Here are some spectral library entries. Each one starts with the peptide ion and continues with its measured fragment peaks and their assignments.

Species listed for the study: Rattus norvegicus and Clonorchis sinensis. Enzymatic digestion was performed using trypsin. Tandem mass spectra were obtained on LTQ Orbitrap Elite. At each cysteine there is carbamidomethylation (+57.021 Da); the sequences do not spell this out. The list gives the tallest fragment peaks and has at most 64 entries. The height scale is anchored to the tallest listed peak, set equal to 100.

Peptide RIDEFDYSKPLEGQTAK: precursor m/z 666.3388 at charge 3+
BEGIN PEAKS
110.072 : 7
120.081 : 12 <imm. F>
129.102 : 100 <y1-H2O>
130.087 : 12 <y1-NH3>
136.076 : 34 <imm. Y>
147.113 : 21 <y1>
159.092 : 5
173.093 : 5 <internal TA>
175.119 : 10
183.149 : 29 <internal PL-CO>
185.093 : 4
186.087 : 8 <internal GQ>
186.125 : 6
187.146 : 4
198.125 : 6 <internal SK-H2O>
201.088 : 5
201.125 : 6 <y2-NH3>
211.144 : 20 <internal PL>
212.103 : 13
215.138 : 6 <internal LE-CO>
216.134 : 17 <internal SK>
218.150 : 11 <y2>
225.172 : 7
228.136 : 4
243.136 : 5 <internal LE>
244.093 : 4
246.183 : 6
261.125 : 5
265.121 : 5
269.126 : 4
284.126 : 5
297.117 : 6 <internal EGQ-H2O>
315.131 : 5 <internal EGQ>
319.198 : 10 <y3>
325.184 : 7
340.190 : 11
368.194 : 4 <b3-NH3>
380.157 : 6
385.219 : 21 <b3>
397.209 : 5 <internal PLEG>
398.168 : 4
414.238 : 8
444.470 : 4
447.203 : 8
469.243 : 4
486.266 : 7 <y5-H2O>
504.279 : 14 <y5>
514.263 : 20 <b4>
525.262 : 7
608.314 : 4
615.311 : 4 <y6-H2O>
633.323 : 19 <y6>
661.326 : 9 <b5>
704.370 : 9
746.407 : 11 <y7>
759.334 : 13 <b6-NH3>
776.357 : 77 <b6>
843.457 : 25 <y8>
939.423 : 8 <b7>
998.452 : 10 <a8>
1026.445 : 11 <b8>
1043.478 : 11
1154.563 : 8
1155.536 : 5
END PEAKS
Probability correct: 99%